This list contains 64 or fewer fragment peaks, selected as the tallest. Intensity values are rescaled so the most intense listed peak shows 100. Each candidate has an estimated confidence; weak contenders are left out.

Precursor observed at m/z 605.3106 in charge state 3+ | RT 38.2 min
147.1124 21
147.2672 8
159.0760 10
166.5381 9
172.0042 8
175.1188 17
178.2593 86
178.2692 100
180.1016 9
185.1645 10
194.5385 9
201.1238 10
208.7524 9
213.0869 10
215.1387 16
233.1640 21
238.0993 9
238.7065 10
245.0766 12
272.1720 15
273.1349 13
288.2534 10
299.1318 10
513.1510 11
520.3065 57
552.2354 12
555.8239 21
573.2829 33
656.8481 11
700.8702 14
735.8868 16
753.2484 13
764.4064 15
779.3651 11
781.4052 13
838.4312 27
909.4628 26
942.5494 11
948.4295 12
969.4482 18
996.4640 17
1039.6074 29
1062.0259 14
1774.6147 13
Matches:
1. SAANASSDAPPFQLGKPR (confidence 0.90)
Chemical formula: C78H124N24O26
Calculated mass: 1812.9119 Da
Matched intensity: 23%
Backbone bonds with an ion: 8 of 17
Source protein: RAB11 family interacting protein 5 (RAB11FIP5, A0A2I3MUA2)
Precursor neutral mass: 1812.910 Da
Residues whose order the peaks leave open: S1-A2, A3-N4, A5-S6, S7-D8, P11-K16
Fragment matches: 159.0760: b2; 175.1188: y1; 272.1720: y2; 520.3065: y9^2+; 555.8239: y10^2+; 656.8481: y12^2+; 735.8868: y14^2+; 942.5494: y8; 1039.6074: y9

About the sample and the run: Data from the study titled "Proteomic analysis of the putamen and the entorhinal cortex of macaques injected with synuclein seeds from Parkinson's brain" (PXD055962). The sample: organism: Papio (baboon). The peptides come from proteins digested with trypsin. Spectra were recorded on Orbitrap Fusion Lumos using HCD fragmentation.